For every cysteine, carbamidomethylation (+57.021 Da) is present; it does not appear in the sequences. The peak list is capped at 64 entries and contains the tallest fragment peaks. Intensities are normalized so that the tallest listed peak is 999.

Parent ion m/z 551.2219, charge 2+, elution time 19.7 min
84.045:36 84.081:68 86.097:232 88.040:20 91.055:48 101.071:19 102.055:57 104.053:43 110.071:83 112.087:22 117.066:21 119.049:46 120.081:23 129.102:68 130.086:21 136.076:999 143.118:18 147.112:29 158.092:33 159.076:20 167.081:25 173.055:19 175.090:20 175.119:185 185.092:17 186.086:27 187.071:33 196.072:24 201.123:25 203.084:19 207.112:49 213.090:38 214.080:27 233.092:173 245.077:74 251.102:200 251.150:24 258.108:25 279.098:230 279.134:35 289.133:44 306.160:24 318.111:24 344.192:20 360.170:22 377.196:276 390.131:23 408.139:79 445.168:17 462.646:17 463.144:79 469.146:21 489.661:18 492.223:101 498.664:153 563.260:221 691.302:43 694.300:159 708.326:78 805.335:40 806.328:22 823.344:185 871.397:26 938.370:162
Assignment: YDEMADAMR [0.99]
PTMs: none | Theoretical neutral mass: 1100.4267 Da | Species: Plasmodium falciparum | Residues whose order the peaks leave open: none
Peak annotations: 136.076: imm. Y | 377.196: y3+ | 279.098: b2+ | 563.260: y5+ | 251.102: a2+ | 175.119: y1+ | 823.344: y7+ | 938.370: y8+ | 694.300: y6+ | 492.223: y4+ | 408.139: b3+ | 245.077: internal DE | 102.055: imm. E | 289.133: y2-NH3+ | 104.053: imm. M | 805.335: y7-H2O+ | 84.045: imm. E-H2O | 187.071: internal AD | 158.092: y1-NH3+ | 258.108: internal ADA | 318.111: internal MAD | 306.160: y2+ | 390.131: b3-H2O+ | 112.087: imm. R-NH3 | 360.170: y3-NH3+ | 159.076: internal AD-CO | 175.090: internal MA-CO | 88.040: imm. D | 203.084: internal MA

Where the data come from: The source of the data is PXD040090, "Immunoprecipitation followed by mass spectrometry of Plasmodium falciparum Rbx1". The analysed material came from Plasmodium falciparum 3D7. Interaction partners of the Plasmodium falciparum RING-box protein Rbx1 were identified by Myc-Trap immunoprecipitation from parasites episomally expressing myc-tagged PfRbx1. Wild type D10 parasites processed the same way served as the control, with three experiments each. Recorded for this sample: genotype: episomal PfRbx1-myc expression; treatment: Myc-Trap immunoprecipitation; extract: anti-Myc immunoprecipitate eluate. Proteins were subjected to digestion with trypsin. Acquired on Q Exactive HF with HCD.